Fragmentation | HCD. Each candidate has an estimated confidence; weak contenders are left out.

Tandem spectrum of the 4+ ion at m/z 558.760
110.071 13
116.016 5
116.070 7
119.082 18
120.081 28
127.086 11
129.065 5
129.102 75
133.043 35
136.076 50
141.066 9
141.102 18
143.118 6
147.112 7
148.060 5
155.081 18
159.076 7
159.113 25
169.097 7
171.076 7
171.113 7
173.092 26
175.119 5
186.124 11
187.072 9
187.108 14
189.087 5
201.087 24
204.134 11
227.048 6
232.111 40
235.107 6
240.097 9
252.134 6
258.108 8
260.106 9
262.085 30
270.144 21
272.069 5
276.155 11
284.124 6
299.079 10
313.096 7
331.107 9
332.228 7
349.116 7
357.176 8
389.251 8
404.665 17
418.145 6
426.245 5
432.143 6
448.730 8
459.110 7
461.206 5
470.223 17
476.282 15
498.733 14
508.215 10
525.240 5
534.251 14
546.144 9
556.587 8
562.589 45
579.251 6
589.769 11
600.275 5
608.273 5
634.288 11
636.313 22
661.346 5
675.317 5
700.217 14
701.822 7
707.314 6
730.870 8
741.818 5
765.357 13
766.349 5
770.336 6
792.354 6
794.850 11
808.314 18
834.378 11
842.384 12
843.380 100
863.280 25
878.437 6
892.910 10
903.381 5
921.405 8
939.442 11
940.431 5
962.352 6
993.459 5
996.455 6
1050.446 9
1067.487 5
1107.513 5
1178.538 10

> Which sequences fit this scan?
VSTC[+57.0215]VPGESHANDLEC[+57.0215]SGKGK, probability 90%

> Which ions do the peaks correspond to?
imm H 110.071; y1-H2O 129.102; imm C(cam) 133.043; y1 147.112; a2 159.113; b2-H2O 169.097; y2-H2O 186.124; b2 187.108; y2 204.134; b3-H2O 270.144; PGE internal 284.124; STC[+57.0215]-H2O internal 331.107; y3 332.228; STC[+57.0215] internal 349.116; y4 389.251; y5 476.282; PGESH internal 508.215; y16^3+ 562.589; PGESHA internal 579.251; y11^2+ 589.769; y6 636.313; y13^2+ 701.822; y7 765.357; y14^2+ 766.349; y15^2+ 794.850; y16-H2O^2+ 834.378; y16^2+ 843.380; y8 878.437; y17^2+ 892.910; y9 993.459; y10 1107.513; y11 1178.538

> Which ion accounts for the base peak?
m/z 843.380, ion y16^2+, the last 16 residues (PGESHANDLECSGKGK), charge 2+.

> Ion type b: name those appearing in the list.
b2.

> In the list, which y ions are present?
y1, y2, y3, y4, y5, y6, y7, y8, y9, y10, y11, y13, y14, y15, y16 and y17.